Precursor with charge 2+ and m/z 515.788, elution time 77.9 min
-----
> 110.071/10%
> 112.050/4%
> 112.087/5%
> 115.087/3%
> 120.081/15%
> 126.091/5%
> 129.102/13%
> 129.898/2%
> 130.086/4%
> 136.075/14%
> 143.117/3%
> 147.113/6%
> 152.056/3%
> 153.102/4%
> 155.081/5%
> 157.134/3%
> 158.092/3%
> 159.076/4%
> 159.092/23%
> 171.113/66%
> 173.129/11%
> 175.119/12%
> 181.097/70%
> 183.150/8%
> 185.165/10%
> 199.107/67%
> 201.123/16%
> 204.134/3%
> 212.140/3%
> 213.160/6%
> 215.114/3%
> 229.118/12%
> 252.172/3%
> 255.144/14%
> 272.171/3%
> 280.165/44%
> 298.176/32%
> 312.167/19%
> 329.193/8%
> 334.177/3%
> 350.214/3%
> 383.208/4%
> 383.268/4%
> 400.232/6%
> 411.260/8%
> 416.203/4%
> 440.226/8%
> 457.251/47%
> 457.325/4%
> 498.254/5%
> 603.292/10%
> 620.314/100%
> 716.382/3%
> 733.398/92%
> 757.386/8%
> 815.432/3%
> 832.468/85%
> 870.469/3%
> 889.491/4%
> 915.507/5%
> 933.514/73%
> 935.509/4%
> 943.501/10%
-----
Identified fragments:
ion	m/z
y1 +R	175.119
y2 +P	272.171
y3 +G	329.193
y4 +A	400.232
y5 +G	457.251
y6 +Y	620.314
y7 +L	733.398
y8 +V	832.468
y9 +T	933.514
b2 +PT	199.107
b3 +V	298.176
b4 +L	411.260
y1-17	158.092
y2-17	255.144
y3-17	312.167
y4-17	383.208
y5-17	440.226
y6-17	603.292
y8-17	815.432
y9-18	915.507
b2-18	181.097
b3-18	280.165
a2	171.113
a4	383.268
GP internal	155.081
TV-28 internal	173.129
VL-28 internal	185.165
TV internal	201.123
VL internal	213.160
LYG internal	334.177
immonium R-17	112.087
immonium Y	136.075
ID: PTVLYGAGPR (prob. 0.99)
Calculated mass: 1029.5607 Da; Bonds covered: 9 of 9; Protein match: Acetylornithine deacetylase/succinyl-diaminopimelate desuccinylase related protein (Rmet_3442, Q1LHR2); Precursor neutral mass: 1029.561 Da; Stretches of unproven order: none

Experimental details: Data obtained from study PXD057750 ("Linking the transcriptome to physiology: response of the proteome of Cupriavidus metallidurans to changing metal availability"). Sample species: Cupriavidus metallidurans CH34. Cupriavidus metallidurans CH34 and its plasmid-free derivative AE104 were challenged with a toxic metal mix or starved of metals with EDTA and compared with untreated controls. Label-free bottom-up proteomics measured the proteome changes after 3 hours (1.5 cell duplications), in soluble and membrane fractions. The sample: medium: Tris-buffered mineral salt medium with sodium gluconate. The digesting enzyme was trypsin. Fragmentation by HCD; spectra measured on Orbitrap Exploris 480.